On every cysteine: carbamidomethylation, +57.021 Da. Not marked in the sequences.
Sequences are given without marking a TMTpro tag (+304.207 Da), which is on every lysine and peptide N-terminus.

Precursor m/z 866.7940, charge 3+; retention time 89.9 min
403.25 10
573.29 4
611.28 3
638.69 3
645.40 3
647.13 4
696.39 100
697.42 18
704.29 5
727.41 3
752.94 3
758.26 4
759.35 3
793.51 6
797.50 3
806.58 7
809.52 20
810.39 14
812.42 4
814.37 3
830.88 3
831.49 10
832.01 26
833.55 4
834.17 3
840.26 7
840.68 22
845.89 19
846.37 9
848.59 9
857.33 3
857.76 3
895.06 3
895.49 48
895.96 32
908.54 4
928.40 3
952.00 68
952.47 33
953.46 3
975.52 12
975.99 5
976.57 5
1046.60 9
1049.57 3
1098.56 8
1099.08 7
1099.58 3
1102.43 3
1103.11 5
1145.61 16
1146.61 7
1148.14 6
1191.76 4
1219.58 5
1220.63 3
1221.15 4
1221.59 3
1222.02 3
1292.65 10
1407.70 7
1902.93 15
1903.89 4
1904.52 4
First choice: DIAEEIAVM(ox)DPDAVLPPVVER - 0.90
Modifications: oxidation on M9
Theoretical neutral mass: 2597.3583 Da
Bonds covered: 11 of 20
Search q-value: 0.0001
Protein: Desferrioxamine E biosynthesis protein DesD, Siderophore synthetase superfamily, group C, Siderophore synthetase component, ligase (KY5_2924, A0A291Q8I5)
Order not shown by the fragments: D1-I6, D12-A13, P16-V18, E20-R21
Matched peaks: y(3) = 403.25, y(6) = 696.39, y(6) iso1 = 697.42, b(10)^2 = 704.29, y(13)^2 = 727.41, b(11)^2 = 752.94, y(7) = 809.52, y(15)^2 = 812.42, b(13)^2 = 845.89, b(14)^2 = 895.49, y(8) = 908.54, b(15)^2 = 952.00, b(6) = 975.52, b(7) = 1046.60, b(18)^2 = 1098.56, b(8) = 1145.61, b(8) iso1 = 1146.61, b(19)^2 = 1148.14, y(11) = 1191.76, b(9) = 1292.65, b(10) = 1407.70, b(15) = 1902.93, b(15) iso1 = 1903.89

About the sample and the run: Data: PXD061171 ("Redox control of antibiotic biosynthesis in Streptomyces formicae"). Source organism: Streptomyces formicae. Sample conditions: material: whole-cell biomass; medium: SFM agar; time: 5 days growth. The proteins had been digested by trypsin. MS2 spectra: CID, acquired on Orbitrap Eclipse. Low-resolution MS/MS; allow 0.5 m/z on fragment masses.